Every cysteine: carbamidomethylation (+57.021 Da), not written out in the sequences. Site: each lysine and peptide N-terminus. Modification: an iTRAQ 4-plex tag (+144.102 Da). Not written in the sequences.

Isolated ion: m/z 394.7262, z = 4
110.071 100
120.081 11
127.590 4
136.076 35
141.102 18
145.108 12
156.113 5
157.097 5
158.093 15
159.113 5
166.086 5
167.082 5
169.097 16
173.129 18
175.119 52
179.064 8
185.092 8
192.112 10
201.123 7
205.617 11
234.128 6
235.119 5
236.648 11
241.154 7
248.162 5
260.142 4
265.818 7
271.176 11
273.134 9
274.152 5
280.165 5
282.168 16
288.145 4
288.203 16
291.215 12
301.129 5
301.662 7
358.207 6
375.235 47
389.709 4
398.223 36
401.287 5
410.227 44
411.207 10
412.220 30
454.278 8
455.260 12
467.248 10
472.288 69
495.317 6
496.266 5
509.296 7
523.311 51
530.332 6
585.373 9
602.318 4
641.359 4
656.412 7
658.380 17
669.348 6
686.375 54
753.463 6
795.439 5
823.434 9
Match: HQLYHPALPSLR
Match probability: 99%
Mods: only the fixed ones | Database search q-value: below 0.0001 | Protein: Sperm microtubule inner protein 8 (Spmip8, Q6IMH0) | Observed mass: 1574.876 Da | Order not shown by the fragments: none
Peak labels:
110.071 100 immonium H
120.081 11 unassigned
127.590 4 unassigned
136.076 35 immonium Y
141.102 18 int. PA-CO
145.108 12 whole tag
156.113 5 unassigned
157.097 5 int. PS-CO
158.093 15 y1-NH3
159.113 5 unassigned
166.086 5 unassigned
167.082 5 int. PS-H2O
169.097 16 int. PA
173.129 18 int. SL-CO
175.119 52 y1
179.064 8 unassigned
185.092 8 int. PS
192.112 10 unassigned
201.123 7 int. SL
205.617 11 b2(2+)
234.128 6 unassigned
235.119 5 int. HP
236.648 11 y4(2+)
241.154 7 unassigned
248.162 5 unassigned
260.142 4 unassigned
265.818 7 unassigned
271.176 11 y2-NH3
273.134 9 int. YH-CO
274.152 5 unassigned
280.165 5 unassigned
282.168 16 b1
288.145 4 unassigned
288.203 16 y2
291.215 12 unassigned
301.129 5 int. YH
301.662 7 unassigned
358.207 6 y3-NH3
375.235 47 y3
389.709 4 unassigned
398.223 36 unassigned
401.287 5 unassigned
410.227 44 b2
411.207 10 unassigned
412.220 30 b5(2+)
454.278 8 y4-H2O
455.260 12 y4-NH3
467.248 10 unassigned
472.288 69 y4
495.317 6 a3
496.266 5 b7(2+)
509.296 7 unassigned
523.311 51 b3
530.332 6 unassigned
585.373 9 y5
602.318 4 unassigned
641.359 4 unassigned
656.412 7 y6
658.380 17 a4
669.348 6 b4-NH3
686.375 54 b4
753.463 6 y7
795.439 5 a5
823.434 9 b5

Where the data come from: Sample from Mus musculus. Recorded for this sample: material: sperm; itraq mix: Cmtm4 knockout and wild type. Peptides were produced with trypsin as the protease. Instrument of acquisition: Q Exactive.